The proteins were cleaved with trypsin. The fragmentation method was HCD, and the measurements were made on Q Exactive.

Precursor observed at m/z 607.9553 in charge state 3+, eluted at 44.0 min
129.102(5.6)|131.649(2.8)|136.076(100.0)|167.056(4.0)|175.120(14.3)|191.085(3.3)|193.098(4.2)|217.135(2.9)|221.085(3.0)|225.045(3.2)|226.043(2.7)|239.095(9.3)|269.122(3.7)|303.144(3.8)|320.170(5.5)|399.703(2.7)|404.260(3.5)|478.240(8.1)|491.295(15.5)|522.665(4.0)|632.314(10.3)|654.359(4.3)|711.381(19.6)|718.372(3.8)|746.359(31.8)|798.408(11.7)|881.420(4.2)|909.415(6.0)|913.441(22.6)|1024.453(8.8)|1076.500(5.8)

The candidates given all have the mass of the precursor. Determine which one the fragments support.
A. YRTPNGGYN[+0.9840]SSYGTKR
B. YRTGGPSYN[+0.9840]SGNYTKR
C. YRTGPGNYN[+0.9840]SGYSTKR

The answer is YRTGPGNYN[+0.9840]SGYSTKR, option C.

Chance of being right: 0.99
Annotation: 136.08 [Y immonium], 175.12 [y1], 269.12 [PGN internal], 303.14 [b2-NH3], 320.17 [b2], 399.70 [y7 2+], 404.26 [y3], 478.24 [b4], 491.30 [y4], 632.31 [b6], 654.36 [y5], 711.38 [y6], 746.36 [b7], 798.41 [y7], 881.42 [a8], 909.42 [b8], 913.44 [y8], 1024.45 [b9], 1076.50 [y9]